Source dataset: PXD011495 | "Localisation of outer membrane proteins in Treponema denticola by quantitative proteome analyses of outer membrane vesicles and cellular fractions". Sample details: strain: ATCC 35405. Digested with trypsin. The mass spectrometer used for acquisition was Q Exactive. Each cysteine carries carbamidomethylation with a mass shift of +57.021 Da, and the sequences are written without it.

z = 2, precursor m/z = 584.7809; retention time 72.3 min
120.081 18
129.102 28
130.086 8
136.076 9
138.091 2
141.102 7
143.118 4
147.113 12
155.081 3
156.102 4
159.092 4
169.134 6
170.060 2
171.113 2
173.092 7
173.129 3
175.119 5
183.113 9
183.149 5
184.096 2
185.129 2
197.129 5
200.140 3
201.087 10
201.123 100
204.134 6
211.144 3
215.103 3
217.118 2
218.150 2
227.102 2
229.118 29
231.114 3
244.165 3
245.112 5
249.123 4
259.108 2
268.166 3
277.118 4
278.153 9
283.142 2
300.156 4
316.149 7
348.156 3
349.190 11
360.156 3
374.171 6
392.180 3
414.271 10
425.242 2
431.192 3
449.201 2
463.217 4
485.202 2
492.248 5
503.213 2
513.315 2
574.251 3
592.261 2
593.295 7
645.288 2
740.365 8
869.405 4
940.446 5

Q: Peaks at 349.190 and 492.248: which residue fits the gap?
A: Subtraction gives 143.058, which matches the residue mass of glutamate (E) with methylation (143.058).

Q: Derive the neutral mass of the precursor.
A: Applying (m/z − 1.00728) × 2 yields 1167.547 Da.

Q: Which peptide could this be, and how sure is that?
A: {"DLAEFTE[Methyl]AMK": "good, 90%"}

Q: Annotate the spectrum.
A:
120.08 → imm F
129.10 → y1-H2O
130.09 → y1-NH3
147.11 → y1
173.09 → internal AE-CO
185.13 → internal LA
201.09 → internal AE
201.12 → a2
215.10 → internal E[Methyl]A
217.12 → internal TE[Methyl]-CO
227.10 → internal TE[Methyl]-H2O
229.12 → b2
231.11 → internal FT-H2O
245.11 → internal TE[Methyl]
249.12 → internal FT
259.11 → internal EF-H2O
277.12 → internal EF
278.15 → y2
300.16 → b3
316.15 → internal TE[Methyl]A
348.16 → internal AEF
349.19 → y3
374.17 → internal FTE[Methyl]-H2O
392.18 → internal FTE[Methyl]
449.20 → internal AEFT
463.22 → internal FTE[Methyl]A
492.25 → y4
593.30 → y5
740.37 → y6
869.41 → y7
940.45 → y8